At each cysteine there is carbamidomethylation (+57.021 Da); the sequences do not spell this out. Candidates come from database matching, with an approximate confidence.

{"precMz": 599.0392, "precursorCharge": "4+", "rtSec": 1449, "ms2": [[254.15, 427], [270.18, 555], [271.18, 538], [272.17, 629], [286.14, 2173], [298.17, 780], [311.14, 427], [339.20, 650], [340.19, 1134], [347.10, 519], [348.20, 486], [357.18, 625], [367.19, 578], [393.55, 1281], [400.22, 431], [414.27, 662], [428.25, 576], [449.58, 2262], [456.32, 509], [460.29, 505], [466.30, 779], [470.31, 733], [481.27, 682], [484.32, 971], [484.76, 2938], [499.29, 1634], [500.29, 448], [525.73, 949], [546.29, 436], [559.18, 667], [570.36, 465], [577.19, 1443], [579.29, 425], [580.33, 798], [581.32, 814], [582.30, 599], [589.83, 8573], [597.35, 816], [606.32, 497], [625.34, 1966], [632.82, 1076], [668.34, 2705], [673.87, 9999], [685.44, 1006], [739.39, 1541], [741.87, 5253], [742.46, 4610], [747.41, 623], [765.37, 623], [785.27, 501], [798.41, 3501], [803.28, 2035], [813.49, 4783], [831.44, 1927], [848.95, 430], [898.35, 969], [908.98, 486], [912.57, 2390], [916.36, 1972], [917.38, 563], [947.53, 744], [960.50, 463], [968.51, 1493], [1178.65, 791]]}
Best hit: ACDETPELMPAPIHYAHAITR 0.99
Elemental formula: C104H161N29O32S2
Mass error: -1.1 ppm
Intensity explained: 49%
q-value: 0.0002
Source protein: S-adenosylmethionine synthase (metK, Q1CY83)
Location: 126-146
Species: Myxococcus xanthus
Cleavage: one end was not made by the enzyme
Assignments: 340.19 is int(PEL), 347.10 is b3, 348.20 is int(PIH), 393.55 is y10^3+, 449.58 is y12^3+, 460.29 is y4, 484.76 is y8^2+, 559.18 is b5-18, 577.19 is b5, 581.32 is y10-17^2+, 589.83 is y10^2+, 597.35 is y5, 606.32 is y16^3+, 625.34 is y11^2+, 673.87 is y12^2+, 739.39 is y13^2+, 785.27 is b7-18, 803.28 is b7, 831.44 is y7, 898.35 is b8-18, 908.98 is y16^2+, 916.36 is b8, 968.51 is y8, 1178.65 is y10

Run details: Sample: Myxococcus xanthus DK 1622. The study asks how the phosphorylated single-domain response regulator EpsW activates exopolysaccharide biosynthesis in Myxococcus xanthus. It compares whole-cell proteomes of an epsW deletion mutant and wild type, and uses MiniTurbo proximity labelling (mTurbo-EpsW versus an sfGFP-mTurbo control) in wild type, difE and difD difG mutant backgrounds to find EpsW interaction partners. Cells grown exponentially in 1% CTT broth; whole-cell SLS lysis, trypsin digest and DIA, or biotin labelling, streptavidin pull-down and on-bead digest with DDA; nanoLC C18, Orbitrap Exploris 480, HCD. Recorded for this sample: strain: DK1622 background; material: cells. The peptides come from proteins digested with trypsin. The fragmentation method was HCD, and the measurements were made on Orbitrap Exploris 480.